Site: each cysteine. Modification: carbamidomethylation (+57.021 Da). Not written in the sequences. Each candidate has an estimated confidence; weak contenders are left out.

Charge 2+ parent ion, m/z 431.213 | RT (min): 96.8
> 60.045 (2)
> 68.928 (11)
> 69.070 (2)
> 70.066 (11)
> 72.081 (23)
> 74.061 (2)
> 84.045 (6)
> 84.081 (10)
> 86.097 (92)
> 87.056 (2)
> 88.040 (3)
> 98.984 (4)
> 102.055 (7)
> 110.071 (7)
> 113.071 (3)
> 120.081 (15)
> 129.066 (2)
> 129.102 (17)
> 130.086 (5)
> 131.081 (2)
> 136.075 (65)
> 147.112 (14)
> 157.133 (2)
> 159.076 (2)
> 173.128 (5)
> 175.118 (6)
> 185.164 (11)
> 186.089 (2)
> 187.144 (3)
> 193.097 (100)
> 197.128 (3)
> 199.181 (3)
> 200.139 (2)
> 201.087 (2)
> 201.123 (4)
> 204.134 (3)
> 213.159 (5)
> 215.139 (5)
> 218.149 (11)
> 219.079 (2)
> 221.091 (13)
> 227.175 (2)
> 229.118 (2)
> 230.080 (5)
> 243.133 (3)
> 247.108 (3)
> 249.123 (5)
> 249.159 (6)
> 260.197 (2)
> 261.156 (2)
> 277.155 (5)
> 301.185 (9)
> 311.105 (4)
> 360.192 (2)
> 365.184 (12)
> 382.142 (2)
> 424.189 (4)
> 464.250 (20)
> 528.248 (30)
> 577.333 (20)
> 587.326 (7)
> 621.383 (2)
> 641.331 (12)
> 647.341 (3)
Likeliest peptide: GYIYM[Oxidation]AK
ID confidence: confident
Mods: oxidation on M5
Calculated monoisotopic mass: 860.4102 Da
Intensity explained: 70%
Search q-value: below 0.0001
Precursor neutral mass: 860.411 Da
Order not shown by the fragments: G1-Y2
Fragment matches:
84.081: immonium K-17
86.097: immonium L/I
129.102: y1-18
130.086: y1-17
136.075: immonium Y
147.112: y1
193.097: a2
200.139: y2-18
201.123: y2-17
218.149: y2
219.079: internal-M[Oxidation]A
221.091: b2
249.159: internal-YI-28
277.155: internal-YI
301.185: y3-64
311.105: internal-YM[Oxidation]
365.184: y3
382.142: internal-YM[Oxidation]A
424.189: internal-IYM[Oxidation]
464.250: y4-64
528.248: y4
577.333: y5-64
641.331: y5

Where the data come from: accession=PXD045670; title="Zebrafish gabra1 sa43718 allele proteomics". The sample derives from Danio rerio. Proteomics of whole brain homogenates from zebrafish larvae carrying the gabra1 sa43718 nonsense allele compared with wildtype siblings. Pools of nine brains per genotype with two biological replicates were analysed to find proteins with abnormal expression after loss of gabra1 function. Peptides were generated by digestion with trypsin. Instrument used: Q Exactive.